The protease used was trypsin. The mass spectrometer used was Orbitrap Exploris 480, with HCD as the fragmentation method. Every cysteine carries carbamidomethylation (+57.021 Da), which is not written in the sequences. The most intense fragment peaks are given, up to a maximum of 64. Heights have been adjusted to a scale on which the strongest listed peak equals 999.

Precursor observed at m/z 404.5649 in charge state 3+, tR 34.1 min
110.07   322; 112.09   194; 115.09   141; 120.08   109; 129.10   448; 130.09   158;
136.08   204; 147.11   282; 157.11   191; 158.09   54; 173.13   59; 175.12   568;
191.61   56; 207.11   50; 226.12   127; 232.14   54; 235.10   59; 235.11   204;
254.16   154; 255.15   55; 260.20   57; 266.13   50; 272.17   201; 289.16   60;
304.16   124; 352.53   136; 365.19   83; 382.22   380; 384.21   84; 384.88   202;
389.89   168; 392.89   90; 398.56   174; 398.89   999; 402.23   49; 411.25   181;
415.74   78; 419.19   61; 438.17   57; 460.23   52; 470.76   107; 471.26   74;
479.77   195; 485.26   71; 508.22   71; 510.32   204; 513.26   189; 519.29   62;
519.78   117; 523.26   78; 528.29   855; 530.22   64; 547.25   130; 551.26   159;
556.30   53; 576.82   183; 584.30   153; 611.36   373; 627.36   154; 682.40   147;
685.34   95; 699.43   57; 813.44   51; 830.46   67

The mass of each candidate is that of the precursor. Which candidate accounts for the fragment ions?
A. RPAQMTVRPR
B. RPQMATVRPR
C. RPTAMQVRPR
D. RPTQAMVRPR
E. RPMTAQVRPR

It is B, RPQMATVRPR.

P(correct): 0.99
Fragment annotation: 175.12 y1, 272.17 y2, 699.43 y6, 830.46 y7, 415.74 y7++, 479.77 y8++, 528.29 y9++, 352.53 y9+++, 254.16 b2, 382.22 b3, 191.61 b3++, 513.26 b4, 584.30 b5, 685.34 b6, 470.76 b8++, 519.29 b9++, 157.11 y1-H2O, 158.09 y1-NH3, 255.15 y2-NH3, 411.25 y3-NH3, 510.32 y4-NH3, 611.36 y5-NH3, 682.40 y6-NH3, 813.44 y7-NH3, 471.26 y8-NH3++, 519.78 y9-NH3++, 365.19 b3-NH3, 485.26 a4, 556.30 a5, 398.56 precursor-H2O+++, 398.89 precursor-NH3+++, 226.12 PQ internal, 112.09 Imm-R-NH3